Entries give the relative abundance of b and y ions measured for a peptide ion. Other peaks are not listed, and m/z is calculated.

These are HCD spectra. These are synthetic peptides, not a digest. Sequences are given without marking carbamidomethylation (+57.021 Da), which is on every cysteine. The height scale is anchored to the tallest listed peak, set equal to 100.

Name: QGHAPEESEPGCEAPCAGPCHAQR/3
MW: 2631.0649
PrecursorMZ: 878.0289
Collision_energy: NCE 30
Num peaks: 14
175.119 6 y1
323.146 10 b3
374.215 9 y3
394.183 27 b4
577.253 96 y10^2
612.772 23 y11^2
768.357 12 y6
825.378 34 y7
834.345 52 y15^2
896.416 25 y8
965.396 28 b9
1056.446 7 y9
1119.952 61 y20^2
1153.499 100 y10

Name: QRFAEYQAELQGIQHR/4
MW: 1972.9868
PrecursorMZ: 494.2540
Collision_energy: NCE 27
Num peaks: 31
175.119 11 y1
216.621 2 b3^2
285.167 4 b2
305.675 5 y5^2
312.178 10 y2
316.661 7 b5^2
351.193 2 y9^3
369.704 7 y6^2
398.193 10 b6^2
426.246 23 y7^2
432.235 5 b3
440.236 22 y3
448.234 6 y11^3
462.222 12 b7^2
490.767 24 y8^2
497.741 4 b8^2
503.272 15 b4
526.286 100 y9^2
553.320 3 y4
562.262 2 b9^2
590.315 24 y10^2
610.342 46 y5
615.983 2 y15^3
632.315 82 b5
671.847 13 y11^2
738.401 22 y6
795.378 26 b6
851.485 9 y7
923.437 4 b7
980.527 4 y8
1051.564 2 y9

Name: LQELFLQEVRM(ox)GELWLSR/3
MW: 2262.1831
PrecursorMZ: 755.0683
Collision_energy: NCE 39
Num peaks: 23
175.119 44 y1
242.150 100 b2
262.151 15 y2
371.193 55 b3
375.235 11 y3
484.277 3 b4
561.314 14 y4
582.303 1 y9^2
631.345 3 b5
631.837 8 y10^2
674.398 28 y5
696.359 4 y11^2
760.388 12 y12^2
803.441 4 y6
816.930 10 y13^2
860.462 22 y7
872.488 3 b7
890.464 11 y14^2
944.985 4 b15^2
947.006 8 y15^2
1007.498 3 y8
1011.527 10 y16^2
1075.557 1 y17^2